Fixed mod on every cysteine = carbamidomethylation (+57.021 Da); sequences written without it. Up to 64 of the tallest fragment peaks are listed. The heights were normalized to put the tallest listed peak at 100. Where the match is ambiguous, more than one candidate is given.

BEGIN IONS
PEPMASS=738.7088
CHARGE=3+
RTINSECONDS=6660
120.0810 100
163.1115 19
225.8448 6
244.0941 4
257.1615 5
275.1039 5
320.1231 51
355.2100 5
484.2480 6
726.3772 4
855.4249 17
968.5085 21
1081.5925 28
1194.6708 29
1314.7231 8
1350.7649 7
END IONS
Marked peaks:
355.21	y3
484.25	y4
726.38	y6
855.42	y7
968.51	y8
1081.59	y9
1194.67	y10
1350.76	y12
320.12	b3
244.09	internal-GEG
120.08	imm. F
Call: DGFVMGEGAGVLLLEELEHAK (highly likely, 90%)
Formula: C98H156N24O32S
Mass error: +0.3 ppm
Share of listed intensity explained: 87%
Bonds covered: 9 of 20
Protein: 3-oxoacyl-[acyl-carrier-protein] synthase I, chloroplastic (A0A3Q7J3T3)
Neutral mass: 2213.105 Da
Stretches of unproven order: D1-F3, V4-A9, G10-V11, E16-L17, H19-K21

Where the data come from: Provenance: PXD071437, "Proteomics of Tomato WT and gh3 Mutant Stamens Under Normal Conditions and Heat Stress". Species sampled: Solanum lycopersicum. Sample details: strain: Micro-Tom; material: stamens from 10 mm floral buds. The protease used was trypsin. Tandem mass spectra were obtained on Q Exactive.